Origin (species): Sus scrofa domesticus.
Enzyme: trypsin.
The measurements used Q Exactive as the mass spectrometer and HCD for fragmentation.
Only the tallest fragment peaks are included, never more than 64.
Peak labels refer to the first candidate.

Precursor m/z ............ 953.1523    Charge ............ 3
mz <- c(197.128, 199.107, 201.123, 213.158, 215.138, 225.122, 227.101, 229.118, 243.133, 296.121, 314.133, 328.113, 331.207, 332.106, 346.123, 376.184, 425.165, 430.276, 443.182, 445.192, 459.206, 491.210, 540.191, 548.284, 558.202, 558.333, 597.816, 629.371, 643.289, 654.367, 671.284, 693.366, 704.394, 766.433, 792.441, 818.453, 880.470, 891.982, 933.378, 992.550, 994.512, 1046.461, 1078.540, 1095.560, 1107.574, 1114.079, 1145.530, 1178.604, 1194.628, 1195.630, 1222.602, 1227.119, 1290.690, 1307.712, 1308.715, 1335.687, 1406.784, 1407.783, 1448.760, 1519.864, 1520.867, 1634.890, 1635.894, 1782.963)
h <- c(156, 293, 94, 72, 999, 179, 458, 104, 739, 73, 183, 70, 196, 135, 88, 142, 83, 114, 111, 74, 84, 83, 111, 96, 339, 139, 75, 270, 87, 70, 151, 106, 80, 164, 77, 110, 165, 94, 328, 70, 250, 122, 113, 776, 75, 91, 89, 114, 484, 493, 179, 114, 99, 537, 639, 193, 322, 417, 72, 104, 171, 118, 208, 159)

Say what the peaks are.
331.207: y3
430.276: y4
558.333: y5
629.371: y6
766.433: y7
880.470: y8
994.512: y9
1095.560: y10
548.284: y10++
1194.628: y11
597.816: y11++
1307.712: y12
1406.784: y13
1519.864: y14
1634.890: y15
243.133: b2
1078.540: y10-NH3
1290.690: y12-NH3
225.122: b2-H2O
215.138: a2
199.107: internal PE-CO
201.123: internal VT
213.158: internal IV
227.101: internal PE
229.118: internal DL
296.121: internal PES-H2O
314.133: internal PES
332.106: internal SED
376.184: internal DLF
445.192: internal SEDL
491.210: internal DLFD
558.202: internal PESED
671.284: internal PESEDL
1195.630: y11 M+1
1308.715: y12 M+1
1407.783: y13 M+1
1520.867: y14 M+1
1635.894: y15 M+1

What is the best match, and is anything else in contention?
ELYPESEDLFDIVLVTNNHAQVGVR, probability 99%
Probable second peptide in the scan: ETDLLLDDSLVSLFGNR (2+, m/z 953.99): b3 346.123, b4 459.206, y6 693.366, y9 992.550, y10 1107.574, y11 1222.602, y12 1335.687, y13 1448.760